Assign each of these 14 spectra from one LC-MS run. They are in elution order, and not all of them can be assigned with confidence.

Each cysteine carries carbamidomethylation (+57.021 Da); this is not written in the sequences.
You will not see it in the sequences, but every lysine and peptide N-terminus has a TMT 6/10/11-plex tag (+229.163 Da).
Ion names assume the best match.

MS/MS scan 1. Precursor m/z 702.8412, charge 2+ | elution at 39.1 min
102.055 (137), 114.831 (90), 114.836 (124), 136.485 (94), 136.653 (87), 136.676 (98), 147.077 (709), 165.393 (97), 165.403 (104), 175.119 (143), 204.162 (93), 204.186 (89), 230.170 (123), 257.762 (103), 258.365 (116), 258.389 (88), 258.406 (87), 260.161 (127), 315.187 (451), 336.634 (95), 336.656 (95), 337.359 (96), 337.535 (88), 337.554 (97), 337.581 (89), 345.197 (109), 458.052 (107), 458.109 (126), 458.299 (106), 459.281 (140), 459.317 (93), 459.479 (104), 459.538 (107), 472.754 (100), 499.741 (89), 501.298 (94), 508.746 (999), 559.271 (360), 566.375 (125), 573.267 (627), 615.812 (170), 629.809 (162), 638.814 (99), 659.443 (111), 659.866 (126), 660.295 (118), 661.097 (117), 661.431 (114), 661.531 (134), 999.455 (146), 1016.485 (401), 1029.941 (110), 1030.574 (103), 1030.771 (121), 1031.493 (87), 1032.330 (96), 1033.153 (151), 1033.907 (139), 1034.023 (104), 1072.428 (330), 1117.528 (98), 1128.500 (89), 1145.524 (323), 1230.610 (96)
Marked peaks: no ion series assigned
Best hit: no confident match

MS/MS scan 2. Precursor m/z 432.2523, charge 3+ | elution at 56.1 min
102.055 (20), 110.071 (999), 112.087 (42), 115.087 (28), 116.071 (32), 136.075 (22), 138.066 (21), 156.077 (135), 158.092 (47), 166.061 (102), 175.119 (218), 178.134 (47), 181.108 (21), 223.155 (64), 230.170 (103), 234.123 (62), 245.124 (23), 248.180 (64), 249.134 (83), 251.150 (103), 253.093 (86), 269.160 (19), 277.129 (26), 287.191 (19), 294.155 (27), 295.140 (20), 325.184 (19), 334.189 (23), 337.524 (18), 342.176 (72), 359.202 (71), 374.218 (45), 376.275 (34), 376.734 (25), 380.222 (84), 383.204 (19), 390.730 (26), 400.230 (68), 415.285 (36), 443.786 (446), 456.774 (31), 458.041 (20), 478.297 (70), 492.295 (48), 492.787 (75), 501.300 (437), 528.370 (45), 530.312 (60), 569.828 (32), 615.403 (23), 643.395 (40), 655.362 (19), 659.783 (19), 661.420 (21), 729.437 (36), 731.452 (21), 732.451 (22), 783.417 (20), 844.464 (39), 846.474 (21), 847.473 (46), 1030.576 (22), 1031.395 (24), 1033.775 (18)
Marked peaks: no ion series assigned
Best hit: unassigned

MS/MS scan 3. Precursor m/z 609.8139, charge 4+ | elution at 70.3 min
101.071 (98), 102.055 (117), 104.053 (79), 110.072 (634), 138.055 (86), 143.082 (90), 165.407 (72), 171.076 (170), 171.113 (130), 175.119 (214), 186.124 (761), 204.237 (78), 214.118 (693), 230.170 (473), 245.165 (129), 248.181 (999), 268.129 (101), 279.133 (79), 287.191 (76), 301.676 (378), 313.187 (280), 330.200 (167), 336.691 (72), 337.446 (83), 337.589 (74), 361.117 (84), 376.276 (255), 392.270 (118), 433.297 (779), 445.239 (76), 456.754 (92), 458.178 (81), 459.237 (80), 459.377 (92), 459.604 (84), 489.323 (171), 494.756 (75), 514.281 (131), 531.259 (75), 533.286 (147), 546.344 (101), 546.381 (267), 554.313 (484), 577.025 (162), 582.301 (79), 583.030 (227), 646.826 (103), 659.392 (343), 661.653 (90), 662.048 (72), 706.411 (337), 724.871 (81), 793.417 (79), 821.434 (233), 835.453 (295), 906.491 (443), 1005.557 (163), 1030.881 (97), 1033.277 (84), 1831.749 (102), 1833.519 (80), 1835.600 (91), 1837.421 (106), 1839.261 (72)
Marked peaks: y1 +R 175.119; y10(2+) 533.286; y14(2+) 724.871; b3(2+) +RTD 301.676; b5(2+) +WE 459.237; b6(2+) +A 494.756; y7-NH3 793.417; immonium Q 101.071; immonium E 102.055; immonium M 104.053; cleaved tag 230.170
Best hit: RTDWEAPTGQPSAPGPRPMR - medium

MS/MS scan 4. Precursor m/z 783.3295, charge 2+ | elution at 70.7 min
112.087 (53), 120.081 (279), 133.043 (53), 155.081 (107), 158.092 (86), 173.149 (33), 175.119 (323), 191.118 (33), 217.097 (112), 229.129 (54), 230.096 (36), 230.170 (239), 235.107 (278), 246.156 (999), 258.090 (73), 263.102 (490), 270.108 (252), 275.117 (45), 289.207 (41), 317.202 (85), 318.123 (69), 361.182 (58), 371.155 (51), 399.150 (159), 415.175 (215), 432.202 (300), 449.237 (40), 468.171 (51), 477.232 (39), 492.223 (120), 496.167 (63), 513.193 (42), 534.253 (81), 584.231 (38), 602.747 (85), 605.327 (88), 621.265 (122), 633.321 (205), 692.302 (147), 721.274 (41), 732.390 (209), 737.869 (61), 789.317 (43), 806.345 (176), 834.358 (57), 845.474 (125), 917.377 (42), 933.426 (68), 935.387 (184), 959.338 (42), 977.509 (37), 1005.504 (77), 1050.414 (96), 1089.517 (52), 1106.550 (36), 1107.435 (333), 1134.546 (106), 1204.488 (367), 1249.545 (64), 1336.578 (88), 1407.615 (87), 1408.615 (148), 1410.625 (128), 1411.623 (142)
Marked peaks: no ion series assigned
Best hit: no peptide assigned
Several fragments fit a peptide of similar m/z: SCGVVLCEPCR, charge 2, m/z 783.38; its peaks: y1 175.119; y3 432.202; b2 477.232; b3 534.253; b4 633.321; y5 721.274; b5 732.390; y6 834.358; b6 845.474; y7 933.426; b7 1005.504; y9 1089.517; b8 1134.546; y10 1249.545

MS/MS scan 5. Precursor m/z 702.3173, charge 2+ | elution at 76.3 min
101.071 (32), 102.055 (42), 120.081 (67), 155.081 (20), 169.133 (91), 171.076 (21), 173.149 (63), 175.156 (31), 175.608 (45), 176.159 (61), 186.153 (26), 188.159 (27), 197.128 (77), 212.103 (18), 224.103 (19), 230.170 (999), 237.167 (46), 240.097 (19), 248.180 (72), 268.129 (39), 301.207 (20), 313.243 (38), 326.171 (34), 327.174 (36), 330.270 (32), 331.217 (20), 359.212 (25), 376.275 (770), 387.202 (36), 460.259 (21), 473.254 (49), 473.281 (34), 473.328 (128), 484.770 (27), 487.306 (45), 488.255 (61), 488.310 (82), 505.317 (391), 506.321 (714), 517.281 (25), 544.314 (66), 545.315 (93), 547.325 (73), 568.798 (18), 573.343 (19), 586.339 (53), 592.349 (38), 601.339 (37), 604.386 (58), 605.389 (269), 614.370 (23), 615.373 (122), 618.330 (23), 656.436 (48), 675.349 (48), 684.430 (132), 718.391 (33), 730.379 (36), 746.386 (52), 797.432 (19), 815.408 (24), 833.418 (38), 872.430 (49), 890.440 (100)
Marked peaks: no ion series assigned
Best hit: no confident match

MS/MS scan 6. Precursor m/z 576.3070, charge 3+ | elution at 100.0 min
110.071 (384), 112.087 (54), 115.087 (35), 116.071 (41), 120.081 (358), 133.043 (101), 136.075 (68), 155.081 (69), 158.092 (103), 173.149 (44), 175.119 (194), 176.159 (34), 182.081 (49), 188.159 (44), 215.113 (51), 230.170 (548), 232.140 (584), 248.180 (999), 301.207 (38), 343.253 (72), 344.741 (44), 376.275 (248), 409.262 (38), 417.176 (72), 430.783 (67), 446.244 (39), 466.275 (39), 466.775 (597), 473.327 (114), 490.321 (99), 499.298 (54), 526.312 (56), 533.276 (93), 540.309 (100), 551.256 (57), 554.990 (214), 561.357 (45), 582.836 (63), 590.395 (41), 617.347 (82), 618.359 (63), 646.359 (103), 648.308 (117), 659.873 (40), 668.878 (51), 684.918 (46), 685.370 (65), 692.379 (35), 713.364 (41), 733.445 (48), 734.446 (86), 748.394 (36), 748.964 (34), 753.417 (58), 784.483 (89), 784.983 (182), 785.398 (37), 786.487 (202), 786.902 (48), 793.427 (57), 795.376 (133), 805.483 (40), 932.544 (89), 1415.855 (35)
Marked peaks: no ion series assigned
Best hit: no confident match

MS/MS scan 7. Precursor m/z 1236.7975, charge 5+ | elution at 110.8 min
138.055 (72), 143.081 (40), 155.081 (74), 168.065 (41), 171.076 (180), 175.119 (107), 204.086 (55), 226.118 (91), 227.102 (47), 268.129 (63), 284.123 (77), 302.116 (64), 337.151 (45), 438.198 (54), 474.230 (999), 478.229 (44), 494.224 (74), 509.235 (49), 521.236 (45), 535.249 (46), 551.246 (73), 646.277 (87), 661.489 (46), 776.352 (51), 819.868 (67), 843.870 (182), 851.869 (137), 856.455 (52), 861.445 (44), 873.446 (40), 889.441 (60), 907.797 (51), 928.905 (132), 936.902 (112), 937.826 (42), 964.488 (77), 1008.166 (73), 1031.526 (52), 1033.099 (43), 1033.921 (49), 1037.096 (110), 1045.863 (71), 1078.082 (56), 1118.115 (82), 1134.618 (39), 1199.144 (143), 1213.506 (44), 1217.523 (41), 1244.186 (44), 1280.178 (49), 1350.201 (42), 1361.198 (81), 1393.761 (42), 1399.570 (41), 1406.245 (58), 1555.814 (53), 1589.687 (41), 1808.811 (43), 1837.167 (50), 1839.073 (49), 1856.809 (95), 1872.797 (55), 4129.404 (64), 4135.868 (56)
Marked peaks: no ion series assigned
Best hit: unknown

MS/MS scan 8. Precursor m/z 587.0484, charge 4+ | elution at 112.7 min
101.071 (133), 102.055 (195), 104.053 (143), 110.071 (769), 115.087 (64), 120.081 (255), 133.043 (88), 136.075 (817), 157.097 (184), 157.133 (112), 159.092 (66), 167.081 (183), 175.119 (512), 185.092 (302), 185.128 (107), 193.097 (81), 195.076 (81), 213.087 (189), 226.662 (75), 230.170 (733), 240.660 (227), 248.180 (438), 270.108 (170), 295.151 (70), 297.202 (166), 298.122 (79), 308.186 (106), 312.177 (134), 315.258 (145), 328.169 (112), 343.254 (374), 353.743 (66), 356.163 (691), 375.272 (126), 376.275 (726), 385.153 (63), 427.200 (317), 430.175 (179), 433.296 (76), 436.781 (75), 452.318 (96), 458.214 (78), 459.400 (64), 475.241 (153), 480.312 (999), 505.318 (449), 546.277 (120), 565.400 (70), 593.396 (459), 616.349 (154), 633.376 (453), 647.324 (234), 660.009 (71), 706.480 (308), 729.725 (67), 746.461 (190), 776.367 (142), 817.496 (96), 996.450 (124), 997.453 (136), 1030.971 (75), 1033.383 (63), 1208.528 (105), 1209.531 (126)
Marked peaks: no ion series assigned
Best hit: no peptide assigned

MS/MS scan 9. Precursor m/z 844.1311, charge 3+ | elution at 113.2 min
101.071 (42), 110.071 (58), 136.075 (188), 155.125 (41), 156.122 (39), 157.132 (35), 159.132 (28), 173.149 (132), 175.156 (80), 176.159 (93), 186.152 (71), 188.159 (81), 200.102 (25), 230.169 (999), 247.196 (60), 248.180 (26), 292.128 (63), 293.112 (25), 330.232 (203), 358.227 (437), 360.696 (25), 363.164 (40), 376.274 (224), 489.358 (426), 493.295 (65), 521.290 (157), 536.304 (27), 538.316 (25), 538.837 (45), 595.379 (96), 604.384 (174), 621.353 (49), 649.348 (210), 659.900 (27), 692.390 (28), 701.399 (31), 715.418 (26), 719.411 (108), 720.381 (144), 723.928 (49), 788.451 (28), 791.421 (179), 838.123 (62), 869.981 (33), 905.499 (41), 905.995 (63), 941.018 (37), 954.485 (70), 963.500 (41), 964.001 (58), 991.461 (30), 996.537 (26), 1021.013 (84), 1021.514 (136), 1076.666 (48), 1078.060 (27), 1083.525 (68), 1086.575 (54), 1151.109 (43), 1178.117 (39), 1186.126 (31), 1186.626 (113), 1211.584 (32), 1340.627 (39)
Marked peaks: no ion series assigned
Best hit: unknown

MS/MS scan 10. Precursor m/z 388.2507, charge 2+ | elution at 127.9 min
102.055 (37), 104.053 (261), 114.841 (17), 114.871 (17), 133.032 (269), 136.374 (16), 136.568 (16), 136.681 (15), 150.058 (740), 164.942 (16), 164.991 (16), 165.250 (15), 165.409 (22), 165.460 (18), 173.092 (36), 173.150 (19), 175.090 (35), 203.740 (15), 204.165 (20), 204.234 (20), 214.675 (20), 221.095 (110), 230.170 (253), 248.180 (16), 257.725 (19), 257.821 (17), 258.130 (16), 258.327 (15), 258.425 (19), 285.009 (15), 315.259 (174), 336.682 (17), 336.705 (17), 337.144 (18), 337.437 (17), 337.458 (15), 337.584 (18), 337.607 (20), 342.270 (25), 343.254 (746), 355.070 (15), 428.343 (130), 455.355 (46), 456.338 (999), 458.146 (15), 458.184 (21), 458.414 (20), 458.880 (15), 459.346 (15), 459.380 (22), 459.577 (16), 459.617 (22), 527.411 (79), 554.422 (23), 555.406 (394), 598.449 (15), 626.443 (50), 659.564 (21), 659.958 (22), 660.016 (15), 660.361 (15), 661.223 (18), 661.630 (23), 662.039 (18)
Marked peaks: no ion series assigned
Best hit: no peptide assigned

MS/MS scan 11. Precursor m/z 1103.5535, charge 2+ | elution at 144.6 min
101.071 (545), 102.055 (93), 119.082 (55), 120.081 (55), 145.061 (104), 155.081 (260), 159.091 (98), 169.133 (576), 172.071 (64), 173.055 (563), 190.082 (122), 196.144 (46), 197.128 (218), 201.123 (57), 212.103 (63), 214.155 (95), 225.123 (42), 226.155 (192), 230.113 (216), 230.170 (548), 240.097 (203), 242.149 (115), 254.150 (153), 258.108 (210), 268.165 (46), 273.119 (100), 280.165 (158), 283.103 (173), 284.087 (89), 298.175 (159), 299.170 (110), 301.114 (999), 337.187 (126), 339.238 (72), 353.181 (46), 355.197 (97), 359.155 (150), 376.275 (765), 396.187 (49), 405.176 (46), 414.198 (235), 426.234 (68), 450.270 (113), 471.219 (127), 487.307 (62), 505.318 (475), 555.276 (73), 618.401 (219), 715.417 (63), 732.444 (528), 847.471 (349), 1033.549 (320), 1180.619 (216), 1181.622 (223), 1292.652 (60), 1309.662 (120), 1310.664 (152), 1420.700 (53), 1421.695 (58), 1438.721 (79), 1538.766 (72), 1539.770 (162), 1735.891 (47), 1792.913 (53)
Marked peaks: no ion series assigned
Best hit: no reliable match

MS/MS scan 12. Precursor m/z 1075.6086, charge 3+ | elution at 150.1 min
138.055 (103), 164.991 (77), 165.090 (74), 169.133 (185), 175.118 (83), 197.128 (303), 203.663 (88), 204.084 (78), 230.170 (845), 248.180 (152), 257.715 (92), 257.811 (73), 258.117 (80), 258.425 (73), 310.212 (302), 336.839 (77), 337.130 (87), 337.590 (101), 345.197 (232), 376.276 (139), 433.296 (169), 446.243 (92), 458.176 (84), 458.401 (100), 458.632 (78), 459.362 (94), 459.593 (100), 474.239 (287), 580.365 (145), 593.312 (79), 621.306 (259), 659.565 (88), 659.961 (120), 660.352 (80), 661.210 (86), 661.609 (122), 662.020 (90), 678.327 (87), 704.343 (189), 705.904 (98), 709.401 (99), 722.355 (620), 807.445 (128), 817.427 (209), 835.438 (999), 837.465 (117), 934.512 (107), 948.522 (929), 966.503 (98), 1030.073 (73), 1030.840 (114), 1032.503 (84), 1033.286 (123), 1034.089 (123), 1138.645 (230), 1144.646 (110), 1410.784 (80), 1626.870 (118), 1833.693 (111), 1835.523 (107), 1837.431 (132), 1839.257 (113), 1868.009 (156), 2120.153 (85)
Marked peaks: no ion series assigned
Best hit: not identified

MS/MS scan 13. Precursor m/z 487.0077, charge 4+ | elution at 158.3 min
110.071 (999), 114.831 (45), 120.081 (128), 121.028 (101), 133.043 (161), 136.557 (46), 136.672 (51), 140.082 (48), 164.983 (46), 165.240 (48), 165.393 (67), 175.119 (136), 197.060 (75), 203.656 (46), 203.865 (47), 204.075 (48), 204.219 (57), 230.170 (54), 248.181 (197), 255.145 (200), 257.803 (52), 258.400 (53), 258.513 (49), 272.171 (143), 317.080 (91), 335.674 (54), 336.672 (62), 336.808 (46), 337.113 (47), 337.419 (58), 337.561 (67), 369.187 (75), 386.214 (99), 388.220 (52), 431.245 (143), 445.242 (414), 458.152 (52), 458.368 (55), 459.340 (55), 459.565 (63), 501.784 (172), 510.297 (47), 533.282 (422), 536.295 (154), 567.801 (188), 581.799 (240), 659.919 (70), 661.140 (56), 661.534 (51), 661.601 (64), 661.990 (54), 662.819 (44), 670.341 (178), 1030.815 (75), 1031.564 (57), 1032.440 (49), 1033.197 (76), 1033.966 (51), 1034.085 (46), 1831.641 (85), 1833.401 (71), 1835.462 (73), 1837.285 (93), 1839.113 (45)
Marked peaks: no ion series assigned
Best hit: unassigned

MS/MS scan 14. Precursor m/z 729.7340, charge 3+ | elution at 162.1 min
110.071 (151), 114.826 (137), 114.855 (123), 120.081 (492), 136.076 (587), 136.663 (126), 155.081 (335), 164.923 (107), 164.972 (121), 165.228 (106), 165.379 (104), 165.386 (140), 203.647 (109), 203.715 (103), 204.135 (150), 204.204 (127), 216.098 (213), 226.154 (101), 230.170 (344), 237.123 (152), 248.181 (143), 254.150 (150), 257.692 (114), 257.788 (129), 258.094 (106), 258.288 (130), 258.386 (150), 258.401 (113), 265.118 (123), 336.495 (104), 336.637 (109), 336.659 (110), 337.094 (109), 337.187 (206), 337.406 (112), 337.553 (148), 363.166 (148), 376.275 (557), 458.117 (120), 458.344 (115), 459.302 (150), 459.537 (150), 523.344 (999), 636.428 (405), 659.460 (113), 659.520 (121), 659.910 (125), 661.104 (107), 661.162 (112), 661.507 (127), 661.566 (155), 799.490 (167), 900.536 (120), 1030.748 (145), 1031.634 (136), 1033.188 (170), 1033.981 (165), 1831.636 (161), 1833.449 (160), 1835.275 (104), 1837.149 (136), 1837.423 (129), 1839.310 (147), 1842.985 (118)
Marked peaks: no ion series assigned
Best hit: unassigned

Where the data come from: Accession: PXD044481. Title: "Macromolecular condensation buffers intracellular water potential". Species of origin: Mus musculus. Experimental condition: material: primary lung fibroblasts; tmt channels: control, hypoosmotic, hyperosmotic, low temperature, high temperature (duplicates) mixed in one run. Digestion enzyme: trypsin. The mass spectrometer used was Q Exactive, with HCD as the fragmentation method.